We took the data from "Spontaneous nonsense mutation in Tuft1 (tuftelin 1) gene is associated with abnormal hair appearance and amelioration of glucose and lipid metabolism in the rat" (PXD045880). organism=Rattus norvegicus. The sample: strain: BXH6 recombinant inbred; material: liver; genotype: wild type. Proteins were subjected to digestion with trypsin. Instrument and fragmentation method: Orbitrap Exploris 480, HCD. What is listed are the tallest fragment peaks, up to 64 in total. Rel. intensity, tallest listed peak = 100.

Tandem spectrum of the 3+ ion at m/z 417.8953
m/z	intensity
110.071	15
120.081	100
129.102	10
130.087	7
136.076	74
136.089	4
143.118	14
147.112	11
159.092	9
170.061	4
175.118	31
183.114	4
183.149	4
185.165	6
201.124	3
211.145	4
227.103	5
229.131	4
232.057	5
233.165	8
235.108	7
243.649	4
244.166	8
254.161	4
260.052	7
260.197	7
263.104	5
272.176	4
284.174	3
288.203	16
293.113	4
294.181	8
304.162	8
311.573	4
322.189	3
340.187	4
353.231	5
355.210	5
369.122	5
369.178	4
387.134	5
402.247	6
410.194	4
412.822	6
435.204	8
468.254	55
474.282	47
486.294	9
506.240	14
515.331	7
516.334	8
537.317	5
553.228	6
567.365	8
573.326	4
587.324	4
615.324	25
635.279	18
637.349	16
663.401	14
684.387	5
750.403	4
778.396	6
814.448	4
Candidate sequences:
1. RPVDFYWLR, firm, 99%
Elemental formula: C61H86N16O13; Theoretical neutral mass: 1250.6560 Da; Cleavages seen: 7 of 8; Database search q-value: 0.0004; Precursor neutral mass: 1250.664 Da
Interpreted peaks: immonium F at 120.081, immonium Y at 136.076, immonium W at 159.092, y1 at 175.118, y3-NH3++ at 229.131, int(DF-CO) at 235.108, b2 at 254.161, int(DF) at 263.104, y2 at 288.203, b3 at 353.231, b4 at 468.254, y3 at 474.282, b5 at 615.324, y4 at 637.349, b6 at 778.396